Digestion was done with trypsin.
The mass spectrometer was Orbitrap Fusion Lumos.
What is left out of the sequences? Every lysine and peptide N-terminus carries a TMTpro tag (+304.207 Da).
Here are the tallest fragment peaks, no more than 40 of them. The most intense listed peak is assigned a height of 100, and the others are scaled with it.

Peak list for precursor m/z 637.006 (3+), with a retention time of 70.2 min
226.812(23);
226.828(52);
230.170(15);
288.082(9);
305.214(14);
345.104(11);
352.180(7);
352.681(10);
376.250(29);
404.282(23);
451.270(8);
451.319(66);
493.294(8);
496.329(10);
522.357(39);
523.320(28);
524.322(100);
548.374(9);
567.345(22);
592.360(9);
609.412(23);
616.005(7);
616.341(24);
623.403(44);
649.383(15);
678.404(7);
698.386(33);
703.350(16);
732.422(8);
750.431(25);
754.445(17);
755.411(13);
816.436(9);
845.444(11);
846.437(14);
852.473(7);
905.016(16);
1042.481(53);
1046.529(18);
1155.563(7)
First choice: VYMGN(+0.98)GDIMTAK
Probability correct: 95%
Calculated monoisotopic mass: 1907.9982 Da
Explained intensity: 41%
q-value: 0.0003
Neutral mass: 1907.996 Da
Matched peaks: internal N(+0.98)GD at 288.082 | whole tag at 305.214 | internal GN(+0.98)GD at 345.104 | b1 at 404.282 | y1 at 451.319 | y2 at 522.357 | b2 at 567.345 | y3 at 623.403 | b3 at 698.386 | y4 at 754.445 | b4 at 755.411 | b7 at 1042.481 | b8 at 1155.563